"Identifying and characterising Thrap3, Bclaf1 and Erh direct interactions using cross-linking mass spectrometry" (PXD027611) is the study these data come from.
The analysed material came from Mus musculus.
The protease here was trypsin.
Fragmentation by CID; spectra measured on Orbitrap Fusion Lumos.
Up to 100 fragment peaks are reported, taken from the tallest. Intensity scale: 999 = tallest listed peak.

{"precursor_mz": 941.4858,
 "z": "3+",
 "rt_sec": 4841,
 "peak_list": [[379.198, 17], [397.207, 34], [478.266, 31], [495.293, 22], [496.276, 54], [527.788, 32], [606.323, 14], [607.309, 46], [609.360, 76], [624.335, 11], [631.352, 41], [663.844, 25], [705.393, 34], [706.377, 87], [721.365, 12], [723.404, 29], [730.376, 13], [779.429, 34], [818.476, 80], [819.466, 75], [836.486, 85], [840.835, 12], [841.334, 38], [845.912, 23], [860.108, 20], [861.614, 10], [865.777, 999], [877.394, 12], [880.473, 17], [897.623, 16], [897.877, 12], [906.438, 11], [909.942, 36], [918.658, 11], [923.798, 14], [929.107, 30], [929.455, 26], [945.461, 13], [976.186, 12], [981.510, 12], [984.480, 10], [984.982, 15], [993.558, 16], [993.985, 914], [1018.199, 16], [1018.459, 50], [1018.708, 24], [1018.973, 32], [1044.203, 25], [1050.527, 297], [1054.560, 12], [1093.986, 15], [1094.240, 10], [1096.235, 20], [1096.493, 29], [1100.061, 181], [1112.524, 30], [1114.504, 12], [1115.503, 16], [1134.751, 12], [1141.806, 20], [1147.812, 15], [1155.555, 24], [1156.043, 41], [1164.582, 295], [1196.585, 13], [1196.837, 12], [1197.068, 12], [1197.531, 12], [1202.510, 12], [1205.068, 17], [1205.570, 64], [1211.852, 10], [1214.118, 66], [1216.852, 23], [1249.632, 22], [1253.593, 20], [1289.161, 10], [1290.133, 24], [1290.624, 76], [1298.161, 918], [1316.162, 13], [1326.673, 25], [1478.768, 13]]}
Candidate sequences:
  QVPAVEVIPAGASYNPTFEDHQALLR: fairly high
Mods: none | Elemental formula: C127H196N34O39 | Calculated mass: 2821.4399 Da | Mass error: -1.5 ppm | Backbone bonds with an ion: 12 of 25 | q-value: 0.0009 | Protein match: Ribosome biogenesis protein NOP53 (Nop53, Q8BK35) | Residues: 234-259 | Taxon: Mus musculus | Measured neutral mass: 2821.436 Da | Termini: one end was not made by the enzyme | Order taken from the database: Q1-V2, G11-A12, S13-N15, P16-F18, E19-R26
What each peak is:
981.510 y8+
1326.673 y11+
663.844 y11++
845.912 y14++
909.942 y16++
945.461 y17++
993.985 y18++
1050.527 y19++
1100.061 y20++
1164.582 y21++
1214.118 y22++
1249.632 y23++
1298.161 y24++
865.777 y24+++
495.293 b5+
624.335 b6+
723.404 b7+
836.486 b8+
984.982 y18-H2O++
1289.161 y24-H2O++
379.198 b4-NH3+
478.266 b5-NH3+
606.323 b6-H2O+
607.309 b6-NH3+
705.393 b7-H2O+
706.377 b7-NH3+
818.476 b8-H2O+
819.466 b8-NH3+
1478.768 b15-H2O+
1316.162 b25-NH3++
397.207 int. PAVE
496.276 int. PAVEV
609.360 int. PAVEVI